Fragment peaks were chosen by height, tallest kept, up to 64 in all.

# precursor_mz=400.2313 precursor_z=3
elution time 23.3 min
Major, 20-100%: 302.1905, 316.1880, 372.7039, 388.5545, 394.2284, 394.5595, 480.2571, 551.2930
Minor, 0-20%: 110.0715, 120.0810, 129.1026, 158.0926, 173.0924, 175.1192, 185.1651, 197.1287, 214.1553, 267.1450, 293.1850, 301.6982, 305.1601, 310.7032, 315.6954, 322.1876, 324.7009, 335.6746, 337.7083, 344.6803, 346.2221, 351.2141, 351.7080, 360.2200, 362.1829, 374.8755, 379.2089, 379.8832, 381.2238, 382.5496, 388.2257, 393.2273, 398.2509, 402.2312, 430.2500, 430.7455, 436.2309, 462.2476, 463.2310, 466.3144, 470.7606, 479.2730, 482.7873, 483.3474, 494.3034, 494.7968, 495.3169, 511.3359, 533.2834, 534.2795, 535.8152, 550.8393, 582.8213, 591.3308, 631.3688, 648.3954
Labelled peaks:
110.0715 → immonium H
120.0810 → immonium F
158.0926 → y1-NH3+
173.0924 → internal AT
175.1192 → y1+
214.1553 → a2+
267.1450 → y5-H2O++
305.1601 → y2-NH3+
315.6954 → b5-H2O++
316.1880 → b5-NH3++
322.1876 → y2+
324.7009 → b5++
335.6746 → y6-H2O++
344.6803 → y6++
351.2141 → b6-H2O++
351.7080 → b6-NH3++
360.2200 → b6++
362.1829 → y3-NH3+
379.2089 → y3+
381.2238 → b3-NH3+
394.2284 → precursor-H2O+++
394.5595 → precursor-NH3+++
398.2509 → b3+
402.2312 → b7-NH3++
430.2500 → b8-H2O++
430.7455 → b8-NH3++
462.2476 → y4-H2O+
463.2310 → y4-NH3+
470.7606 → y8-NH3++
479.2730 → y8++
480.2571 → y4+
511.3359 → b4+
533.2834 → y5-H2O+
535.8152 → y9++
551.2930 → y5+
631.3688 → b5-NH3+
648.3954 → b5+
First choice: QIRLHATGFR
Estimated probability: 99%
Formula: C53H87N19O13 | Calculated mass: 1197.6731 Da | Order not fixed by the main ion series: none

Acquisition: Conditions of this sample: run type: standard. Ions fragmented via HCD. Sample: chemically synthesised peptides.